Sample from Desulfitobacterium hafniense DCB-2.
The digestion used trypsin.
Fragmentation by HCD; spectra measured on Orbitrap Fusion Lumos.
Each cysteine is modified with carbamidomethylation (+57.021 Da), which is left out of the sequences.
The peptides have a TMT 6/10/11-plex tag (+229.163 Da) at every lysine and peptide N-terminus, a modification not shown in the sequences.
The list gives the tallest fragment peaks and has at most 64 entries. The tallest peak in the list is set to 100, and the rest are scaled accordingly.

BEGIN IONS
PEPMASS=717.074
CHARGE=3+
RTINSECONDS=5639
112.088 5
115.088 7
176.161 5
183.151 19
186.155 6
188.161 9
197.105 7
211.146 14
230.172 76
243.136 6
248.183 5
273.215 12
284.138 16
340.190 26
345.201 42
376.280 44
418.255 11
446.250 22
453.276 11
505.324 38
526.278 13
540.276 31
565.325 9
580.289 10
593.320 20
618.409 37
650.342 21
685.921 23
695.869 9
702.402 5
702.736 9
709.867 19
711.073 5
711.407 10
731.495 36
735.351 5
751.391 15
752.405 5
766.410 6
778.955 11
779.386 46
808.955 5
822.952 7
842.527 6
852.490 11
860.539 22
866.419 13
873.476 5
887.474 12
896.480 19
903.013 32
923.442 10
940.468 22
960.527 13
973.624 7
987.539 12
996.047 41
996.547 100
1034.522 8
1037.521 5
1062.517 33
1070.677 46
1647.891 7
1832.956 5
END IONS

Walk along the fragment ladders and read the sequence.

In neutral form, the 3+ precursor at m/z 717.074 has a mass of 2148.200 Da.

The y-ion series, read from the C-terminus, with a start of 19.018 (water plus a proton):
y1 376.280: +357.262 = K(+229.16)
y2 505.324: +129.044 = E
y3 618.409: +113.085 = L/I
y4 731.495: +113.086 = L/I
y5 860.539: +129.044 = E
y6 973.624: +113.085 = L/I
y7 1070.677: +97.053 = P
Gap from the last y ion to MH+: 1078.53 = residues left unassigned

b-ion series, N-terminus onward, starting at 1.007 (a proton):
b1 345.201: +344.194 = D with the terminal +229.16
b2 446.250: +101.049 = T
b3 593.320: +147.070 = F
b4 650.342: +57.022 = G
b5 779.386: +129.044 = E
b6 866.419: +87.033 = S
b7 923.442: +57.023 = G

Across the two ladders, b 923.442 to the complement of y 1070.677: 156.10 = R

Spectrum assigned to DTFGESGRPLELLEK (calc. 2148.183 Da). The steps do not tell L from I, so the letters chosen there are not shown by the ladders.

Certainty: 99%
Matched peaks:
m/z 112.088: R-NH3 immonium
m/z 183.151: int PL-CO
m/z 211.146: int PL
m/z 230.172: tag ion
m/z 243.136: int LE
m/z 340.190: int PLE
m/z 345.201: b1
m/z 376.280: y1
m/z 418.255: a2
m/z 446.250: b2
m/z 453.276: int PLEL
m/z 505.324: y2
m/z 540.276: b8^2+
m/z 565.325: a3
m/z 580.289: b9-NH3^2+
m/z 593.320: b3
m/z 618.409: y3
m/z 650.342: b4
m/z 685.921: y10^2+
m/z 709.867: b11^2+
m/z 711.073: prec-H2O^3+
m/z 711.407: prec-NH3^3+
m/z 731.495: y4
m/z 751.391: a5
m/z 766.410: b12^2+
m/z 778.955: y12^2+
m/z 779.386: b5
m/z 822.952: b13^2+
m/z 842.527: y5-H2O
m/z 852.490: y13^2+
m/z 860.539: y5
m/z 866.419: b6
m/z 887.474: b14^2+
m/z 903.013: y14^2+
m/z 923.442: b7
m/z 973.624: y6
m/z 1062.517: b8-NH3
m/z 1070.677: y7